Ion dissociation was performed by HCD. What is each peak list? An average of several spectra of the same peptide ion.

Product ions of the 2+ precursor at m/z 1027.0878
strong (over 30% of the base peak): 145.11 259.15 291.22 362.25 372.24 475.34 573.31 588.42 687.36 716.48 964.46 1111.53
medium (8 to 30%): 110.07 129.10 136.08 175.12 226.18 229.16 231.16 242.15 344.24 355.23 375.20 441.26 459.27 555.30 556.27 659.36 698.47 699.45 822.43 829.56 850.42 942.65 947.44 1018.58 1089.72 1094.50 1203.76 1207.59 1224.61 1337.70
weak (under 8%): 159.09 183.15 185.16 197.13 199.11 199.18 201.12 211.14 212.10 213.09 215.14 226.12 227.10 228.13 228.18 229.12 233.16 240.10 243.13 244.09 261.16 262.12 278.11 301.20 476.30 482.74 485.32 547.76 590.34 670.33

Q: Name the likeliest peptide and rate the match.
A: [iTRAQ4plex]-NISNNYNFLIQLLAK[iTRAQ4plex] (confident, 99%)

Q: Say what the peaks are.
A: 136.08 Imm-Y; 145.11 whole tag; 201.12 IS internal; 231.16 a1; 233.16 FL-CO internal; 242.15 IQ internal; 259.15 b1; 261.16 FL internal; 262.12 NF internal; 278.11 NY internal; 291.22 y1; 344.24 a2; 355.23 LIQ internal; 362.25 y2; 372.24 b2; 375.20 NFL internal; 441.26 b3-H2O; 459.27 b3; 475.34 y3; 555.30 b4-H2O; 573.31 b4; 588.42 y4; 659.36 a5; 670.33 b5-NH3; 687.36 b5; 699.45 y5-NH3; 716.48 y5; 822.43 a6; 829.56 y6; 850.42 b6; 942.65 y7; 947.44 b7-NH3; 964.46 b7; 1018.58 precursor-NH3++; 1089.72 y8; 1094.50 b8-NH3; 1111.53 b8; 1203.76 y9; 1207.59 b9-NH3; 1224.61 b9; 1337.70 b10

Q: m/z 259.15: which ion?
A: The peak at m/z 259.15 is the ion b1, which here means the first residue (N), charge 1+.

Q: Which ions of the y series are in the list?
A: y1, y2, y3, y4, y5, y6, y7, y8 and y9.

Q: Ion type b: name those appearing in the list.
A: b1, b2, b3, b4, b5, b6, b7, b8, b9 and b10.